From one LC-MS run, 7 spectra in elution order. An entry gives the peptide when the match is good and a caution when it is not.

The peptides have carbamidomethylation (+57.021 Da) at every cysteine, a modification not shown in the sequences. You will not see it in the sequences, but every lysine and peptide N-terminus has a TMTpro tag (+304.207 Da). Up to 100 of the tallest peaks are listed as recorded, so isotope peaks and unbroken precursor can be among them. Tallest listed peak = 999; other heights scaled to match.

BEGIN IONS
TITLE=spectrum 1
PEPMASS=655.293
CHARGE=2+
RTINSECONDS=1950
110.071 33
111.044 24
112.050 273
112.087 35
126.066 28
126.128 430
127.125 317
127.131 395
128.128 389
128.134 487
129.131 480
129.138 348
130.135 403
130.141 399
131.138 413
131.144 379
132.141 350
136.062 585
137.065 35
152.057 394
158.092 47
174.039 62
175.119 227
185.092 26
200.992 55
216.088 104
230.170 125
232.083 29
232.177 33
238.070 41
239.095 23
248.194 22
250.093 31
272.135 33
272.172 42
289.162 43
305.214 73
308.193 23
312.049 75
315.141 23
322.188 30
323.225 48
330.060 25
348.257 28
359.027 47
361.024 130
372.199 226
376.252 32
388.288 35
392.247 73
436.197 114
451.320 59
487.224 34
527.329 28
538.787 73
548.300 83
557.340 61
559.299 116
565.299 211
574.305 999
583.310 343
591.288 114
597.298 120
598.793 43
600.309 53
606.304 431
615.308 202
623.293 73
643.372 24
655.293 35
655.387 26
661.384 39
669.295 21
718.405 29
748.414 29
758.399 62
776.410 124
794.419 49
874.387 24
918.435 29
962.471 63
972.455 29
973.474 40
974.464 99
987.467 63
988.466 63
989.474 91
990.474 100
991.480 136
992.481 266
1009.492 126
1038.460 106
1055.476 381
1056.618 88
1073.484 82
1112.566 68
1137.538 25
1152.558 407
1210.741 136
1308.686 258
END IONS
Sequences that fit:
* SSS[+79.9663]LDM[+15.9949]NR, low, 50%
* SS[+79.9663]SLDM[+15.9949]NR, very low, 35%
The fragments leave the site open.
Precursor neutral mass: 1308.571 Da
Peak annotations, taking the likeliest candidate:
112.087 Imm-R-NH3
126.128 reporter ion
127.125 reporter ion
127.131 reporter ion
128.128 reporter ion
128.134 reporter ion
129.131 reporter ion
129.138 reporter ion
130.135 reporter ion
130.141 reporter ion
131.138 reporter ion
131.144 reporter ion
132.141 reporter ion
158.092 y1-NH3
175.119 y1
272.135 y2-NH3
289.162 y2
305.214 tag ion
372.199 y3-CH4SO
392.247 b1
436.197 y3
487.224 y4-CH4SO
548.300 b3-H3PO4
600.309 y5-CH4SO
606.304 precursor-H3PO4++
623.293 precursor-CH4SO++
655.293 precursor++
661.384 b4-H3PO4
776.410 b5-H3PO4
874.387 b5

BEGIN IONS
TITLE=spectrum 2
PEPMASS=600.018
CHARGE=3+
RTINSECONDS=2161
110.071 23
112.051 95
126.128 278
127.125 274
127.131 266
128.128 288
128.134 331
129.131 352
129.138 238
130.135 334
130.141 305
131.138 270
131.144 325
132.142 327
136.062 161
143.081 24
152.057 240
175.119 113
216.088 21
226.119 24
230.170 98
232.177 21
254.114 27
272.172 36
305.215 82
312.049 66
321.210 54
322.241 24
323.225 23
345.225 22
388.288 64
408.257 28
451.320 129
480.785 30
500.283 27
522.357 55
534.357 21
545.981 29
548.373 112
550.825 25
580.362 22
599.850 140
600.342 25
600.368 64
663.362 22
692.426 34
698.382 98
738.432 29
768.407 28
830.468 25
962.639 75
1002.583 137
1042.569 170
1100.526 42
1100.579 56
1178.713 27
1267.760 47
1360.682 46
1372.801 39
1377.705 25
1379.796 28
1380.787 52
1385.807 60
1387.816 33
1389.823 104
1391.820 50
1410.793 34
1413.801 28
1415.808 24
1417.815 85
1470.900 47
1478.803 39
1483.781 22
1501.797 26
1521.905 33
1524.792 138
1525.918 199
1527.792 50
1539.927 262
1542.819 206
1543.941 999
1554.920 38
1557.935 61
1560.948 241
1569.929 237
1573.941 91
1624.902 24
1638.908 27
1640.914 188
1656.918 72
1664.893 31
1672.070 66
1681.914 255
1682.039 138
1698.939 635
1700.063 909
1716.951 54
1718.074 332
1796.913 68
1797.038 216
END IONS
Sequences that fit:
* RKS[+79.9663]SEAK, fairly high, 90%
Theoretical neutral mass: 1797.0331 Da
Precursor neutral mass: 1797.032 Da
Residues whose order the peaks leave open: R1-S3, S4-E5
Peak annotations:
126.128 reporter ion
127.125 reporter ion
127.131 reporter ion
128.128 reporter ion
128.134 reporter ion
129.131 reporter ion
129.138 reporter ion
130.135 reporter ion
130.141 reporter ion
131.138 reporter ion
131.144 reporter ion
132.142 reporter ion
305.215 tag ion
451.320 y1
522.357 y2
738.432 y4
962.639 b3-H3PO4
1178.713 b5-H3PO4

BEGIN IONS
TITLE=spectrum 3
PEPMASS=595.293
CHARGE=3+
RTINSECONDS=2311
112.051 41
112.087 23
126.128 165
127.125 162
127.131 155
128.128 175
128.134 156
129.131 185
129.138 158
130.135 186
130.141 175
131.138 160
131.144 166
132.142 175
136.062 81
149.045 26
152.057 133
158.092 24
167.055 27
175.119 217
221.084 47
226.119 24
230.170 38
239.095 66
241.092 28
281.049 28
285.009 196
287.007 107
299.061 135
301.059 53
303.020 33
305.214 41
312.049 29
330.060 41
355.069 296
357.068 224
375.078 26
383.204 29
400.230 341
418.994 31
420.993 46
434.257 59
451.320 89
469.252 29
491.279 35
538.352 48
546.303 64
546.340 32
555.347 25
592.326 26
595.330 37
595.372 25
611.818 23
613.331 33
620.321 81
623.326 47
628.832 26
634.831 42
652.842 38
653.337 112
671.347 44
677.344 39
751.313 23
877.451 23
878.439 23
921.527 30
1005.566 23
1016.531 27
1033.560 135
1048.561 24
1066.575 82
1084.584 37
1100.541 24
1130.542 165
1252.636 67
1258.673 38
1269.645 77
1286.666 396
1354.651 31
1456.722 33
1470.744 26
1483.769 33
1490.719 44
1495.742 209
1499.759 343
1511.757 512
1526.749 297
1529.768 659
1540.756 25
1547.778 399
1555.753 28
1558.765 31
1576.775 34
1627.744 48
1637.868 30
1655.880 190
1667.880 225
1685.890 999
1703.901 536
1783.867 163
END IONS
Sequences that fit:
* EGEGSLRPSS[+79.9663]PQR, high, 98%
Theoretical neutral mass: 1782.8586 Da
Precursor neutral mass: 1782.857 Da
Residues whose order the peaks leave open: S5-L6, P8-S10, P11-Q12
Peak annotations:
112.087 Imm-R-NH3
126.128 reporter ion
127.125 reporter ion
127.131 reporter ion
128.128 reporter ion
128.134 reporter ion
129.131 reporter ion
129.138 reporter ion
130.135 reporter ion
130.141 reporter ion
131.138 reporter ion
131.144 reporter ion
132.142 reporter ion
158.092 y1-NH3
175.119 y1
305.214 tag ion
383.204 y3-NH3
400.230 y3
434.257 b1
469.252 y4-H3PO4
491.279 b2
592.326 a3
620.321 b3
653.337 y6-H3PO4
677.344 b4
751.313 y6
877.451 b6
1005.566 a7
1016.531 b7-NH3
1033.560 b7
1066.575 y10-H3PO4
1252.636 y12-H3PO4
1286.666 b10-H3PO4
1783.867 precursor

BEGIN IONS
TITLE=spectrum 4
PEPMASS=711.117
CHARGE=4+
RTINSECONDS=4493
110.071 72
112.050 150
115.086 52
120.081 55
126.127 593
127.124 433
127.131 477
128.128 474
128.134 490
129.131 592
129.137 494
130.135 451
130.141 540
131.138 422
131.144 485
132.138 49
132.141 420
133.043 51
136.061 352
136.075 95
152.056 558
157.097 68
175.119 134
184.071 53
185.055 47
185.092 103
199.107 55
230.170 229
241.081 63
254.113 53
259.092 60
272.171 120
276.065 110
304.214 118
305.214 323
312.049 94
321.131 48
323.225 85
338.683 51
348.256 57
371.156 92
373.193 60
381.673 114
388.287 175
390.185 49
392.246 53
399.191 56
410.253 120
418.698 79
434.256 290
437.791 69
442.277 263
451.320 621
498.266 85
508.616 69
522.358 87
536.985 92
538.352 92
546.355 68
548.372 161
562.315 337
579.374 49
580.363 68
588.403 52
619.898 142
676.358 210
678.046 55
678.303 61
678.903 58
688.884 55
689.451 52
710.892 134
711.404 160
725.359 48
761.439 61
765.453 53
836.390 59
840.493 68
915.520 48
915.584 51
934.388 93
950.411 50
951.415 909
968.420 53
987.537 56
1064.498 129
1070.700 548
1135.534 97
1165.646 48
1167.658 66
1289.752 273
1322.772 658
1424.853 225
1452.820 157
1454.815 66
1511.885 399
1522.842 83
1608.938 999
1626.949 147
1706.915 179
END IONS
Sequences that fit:
* EQNCDLAPSGEVS[+79.9663]PVKPLGR, high, 99%
Theoretical neutral mass: 2840.4389 Da
Precursor neutral mass: 2840.439 Da
Residues whose order the peaks leave open: P8-S9, G10-S13, P14-V15, P17-G19
Peak annotations:
126.127 reporter ion
127.124 reporter ion
127.131 reporter ion
128.128 reporter ion
128.134 reporter ion
129.131 reporter ion
129.137 reporter ion
130.135 reporter ion
130.141 reporter ion
131.138 reporter ion
131.144 reporter ion
132.138 reporter ion
132.141 reporter ion
133.043 Imm-C(cam)
175.119 y1
305.214 tag ion
371.156 internal-PSGE
434.256 b1
437.791 y5++
442.277 y4
562.315 b2
619.898 y9-H3PO4++
676.358 b3
836.390 b4
840.493 y14-H3PO4++
934.388 b5-NH3
951.415 b5
1064.498 b6
1070.700 y7
1135.534 b7
1424.853 y11-H3PO4
1511.885 y12-H3PO4
1522.842 y11
1608.938 y13-H3PO4
1706.915 y13

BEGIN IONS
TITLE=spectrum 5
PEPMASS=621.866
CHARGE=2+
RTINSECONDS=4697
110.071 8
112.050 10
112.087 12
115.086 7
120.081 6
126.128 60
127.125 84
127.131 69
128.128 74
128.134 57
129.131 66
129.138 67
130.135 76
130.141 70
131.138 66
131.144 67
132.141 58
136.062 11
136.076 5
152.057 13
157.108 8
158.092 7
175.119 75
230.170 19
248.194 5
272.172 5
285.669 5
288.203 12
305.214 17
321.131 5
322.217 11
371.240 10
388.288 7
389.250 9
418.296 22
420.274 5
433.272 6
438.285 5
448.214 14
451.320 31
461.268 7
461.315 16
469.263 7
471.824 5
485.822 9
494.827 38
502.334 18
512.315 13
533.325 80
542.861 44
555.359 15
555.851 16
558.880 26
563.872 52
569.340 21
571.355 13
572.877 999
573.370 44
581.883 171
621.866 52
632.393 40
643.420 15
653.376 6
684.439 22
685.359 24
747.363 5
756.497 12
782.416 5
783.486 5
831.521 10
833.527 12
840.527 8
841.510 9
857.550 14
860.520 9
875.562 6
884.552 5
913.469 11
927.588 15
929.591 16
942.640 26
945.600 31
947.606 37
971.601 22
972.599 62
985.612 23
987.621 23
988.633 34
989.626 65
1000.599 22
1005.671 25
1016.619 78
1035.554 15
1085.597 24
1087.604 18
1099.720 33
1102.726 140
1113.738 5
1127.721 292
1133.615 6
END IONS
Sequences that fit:
* RLS[+79.9663]LTLR, high, 99%
Theoretical neutral mass: 1241.7182 Da
Precursor neutral mass: 1241.717 Da
Residues whose order the peaks leave open: L2-S3
Peak annotations:
112.087 Imm-R-NH3
126.128 reporter ion
127.125 reporter ion
127.131 reporter ion
128.128 reporter ion
128.134 reporter ion
129.131 reporter ion
129.138 reporter ion
130.135 reporter ion
130.141 reporter ion
131.138 reporter ion
131.144 reporter ion
132.141 reporter ion
157.108 y1-H2O
158.092 y1-NH3
175.119 y1
288.203 y2
305.214 tag ion
371.240 y3-H2O
389.250 y3
461.315 b1
469.263 b5-H2O++
485.822 b6-H3PO4++
502.334 y4
571.355 y5-H3PO4
572.877 precursor-H3PO4++
621.866 precursor++
643.420 b3-H3PO4
684.439 y6-H3PO4
756.497 b4-H3PO4
782.416 y6
857.550 b5-H3PO4

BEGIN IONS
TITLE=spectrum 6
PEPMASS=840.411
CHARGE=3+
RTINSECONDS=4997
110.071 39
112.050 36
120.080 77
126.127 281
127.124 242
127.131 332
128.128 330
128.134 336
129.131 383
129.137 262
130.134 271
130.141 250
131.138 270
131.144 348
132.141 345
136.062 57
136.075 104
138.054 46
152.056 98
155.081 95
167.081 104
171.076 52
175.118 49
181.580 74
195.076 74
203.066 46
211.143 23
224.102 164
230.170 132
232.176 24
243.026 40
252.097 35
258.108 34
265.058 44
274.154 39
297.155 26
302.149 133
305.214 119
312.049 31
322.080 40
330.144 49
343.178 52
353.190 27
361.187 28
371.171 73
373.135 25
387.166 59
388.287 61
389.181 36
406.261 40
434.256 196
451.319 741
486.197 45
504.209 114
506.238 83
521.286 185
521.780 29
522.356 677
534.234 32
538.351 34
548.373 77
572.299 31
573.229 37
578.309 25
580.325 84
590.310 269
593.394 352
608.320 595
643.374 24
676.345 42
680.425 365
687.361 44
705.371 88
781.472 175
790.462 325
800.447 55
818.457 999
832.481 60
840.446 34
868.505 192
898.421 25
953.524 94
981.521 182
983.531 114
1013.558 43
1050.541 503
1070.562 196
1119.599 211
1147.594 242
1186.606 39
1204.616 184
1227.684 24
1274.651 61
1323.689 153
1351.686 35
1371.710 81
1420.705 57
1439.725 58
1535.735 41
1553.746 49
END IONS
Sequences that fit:
* ESSPLYS[+79.9663]PGFSDSTSAAK, high, 99%
Theoretical neutral mass: 2518.2126 Da
Precursor neutral mass: 2518.211 Da
Residues whose order the peaks leave open: G9-F10
Peak annotations:
120.080 Imm-F
126.127 reporter ion
127.124 reporter ion
127.131 reporter ion
128.128 reporter ion
128.134 reporter ion
129.131 reporter ion
129.137 reporter ion
130.134 reporter ion
130.141 reporter ion
131.138 reporter ion
131.144 reporter ion
132.141 reporter ion
136.075 Imm-Y
155.081 internal-PG
203.066 internal-SD
211.143 internal-PL
265.058 internal-S[+79.9663]P
302.149 internal-PGF
305.214 tag ion
322.080 internal-S[+79.9663]PG
389.181 internal-PGFS
406.261 a1
434.256 b1
451.319 y1
504.209 internal-PGFSD
521.286 b2
522.356 y2
580.325 a3
590.310 b3-H2O
593.394 y3
608.320 b3
680.425 y4
687.361 b4-H2O
705.371 b4
781.472 y5
790.462 a5
800.447 b5-H2O
818.457 b5
868.505 y6
953.524 a6
981.521 b6
983.531 y7
1050.541 b7-H3PO4
1070.562 y8
1147.594 b8-H3PO4
1204.616 b9-H3PO4
1274.651 y10
1351.686 b10-H3PO4
1371.710 y11
1553.746 b12-H3PO4

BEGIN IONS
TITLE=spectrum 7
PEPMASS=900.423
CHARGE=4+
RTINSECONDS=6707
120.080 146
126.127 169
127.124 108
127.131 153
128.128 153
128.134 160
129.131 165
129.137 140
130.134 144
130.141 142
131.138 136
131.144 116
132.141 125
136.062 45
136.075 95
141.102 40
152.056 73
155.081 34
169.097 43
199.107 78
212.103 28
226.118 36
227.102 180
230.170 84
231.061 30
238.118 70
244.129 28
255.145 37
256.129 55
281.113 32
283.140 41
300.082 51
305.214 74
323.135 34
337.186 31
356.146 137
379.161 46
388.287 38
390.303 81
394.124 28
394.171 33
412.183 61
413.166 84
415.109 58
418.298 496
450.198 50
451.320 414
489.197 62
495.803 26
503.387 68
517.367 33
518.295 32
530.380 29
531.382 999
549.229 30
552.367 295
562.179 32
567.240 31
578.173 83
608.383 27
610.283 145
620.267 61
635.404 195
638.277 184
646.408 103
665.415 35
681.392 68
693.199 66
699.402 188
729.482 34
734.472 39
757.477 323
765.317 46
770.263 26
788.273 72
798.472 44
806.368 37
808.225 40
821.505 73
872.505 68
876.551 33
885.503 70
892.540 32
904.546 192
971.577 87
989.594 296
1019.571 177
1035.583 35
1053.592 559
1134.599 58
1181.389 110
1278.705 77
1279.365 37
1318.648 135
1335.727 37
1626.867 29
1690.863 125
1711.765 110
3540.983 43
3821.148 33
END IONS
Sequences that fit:
* LLPEFDDS[+79.9663]DYDDVPEEGPGAPASVM[+15.9949]TK, high, 99%
Theoretical neutral mass: 3597.6607 Da
Precursor neutral mass: 3597.663 Da
Residues whose order the peaks leave open: P3-E4, S8-V13, P14-E16, P18-A20, P21-A22
Peak annotations:
120.080 Imm-F
126.127 reporter ion
127.124 reporter ion
127.131 reporter ion
128.128 reporter ion
128.134 reporter ion
129.131 reporter ion
129.137 reporter ion
130.134 reporter ion
130.141 reporter ion
131.138 reporter ion
131.144 reporter ion
132.141 reporter ion
136.075 Imm-Y
141.102 internal-AP-CO
155.081 internal-GP
169.097 internal-AP
199.107 internal-PE-CO
212.103 internal-GPG
226.118 internal-PGA
227.102 internal-PE
231.061 internal-DD
238.118 internal-PAS-H2O
256.129 internal-PAS
283.140 internal-GPGA
305.214 tag ion
356.146 internal-PEE
390.303 a1
394.124 internal-DYD
413.166 internal-PEEG
418.298 b1
451.320 y1
489.197 internal-PEFD
503.387 a2
518.295 y7-H2O++
531.382 b2
552.367 y2
567.240 internal-PEEGPG
635.404 y3-CH4SO
681.392 y3-H2O
699.402 y3
729.482 a4
734.472 y4-CH4SO
757.477 b4
798.472 y4
821.505 y5-CH4SO
876.551 a5
885.503 y5
892.540 y6-CH4SO
904.546 b5
989.594 y7-CH4SO
1019.571 b6
1035.583 y7-H2O
1053.592 y7
1134.599 b7
1278.705 y10
1318.648 b9-H3PO4
1335.727 y11
1626.867 y14-CH4SO
1690.863 y14
1711.765 b12-H3PO4

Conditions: The sample is from Mus musculus. Recorded for this sample: material: chondrocytes; extract: phosphopeptide enriched (Fe-NTA); fraction: 06. Digested with trypsin. Source instrument: Orbitrap Fusion Lumos.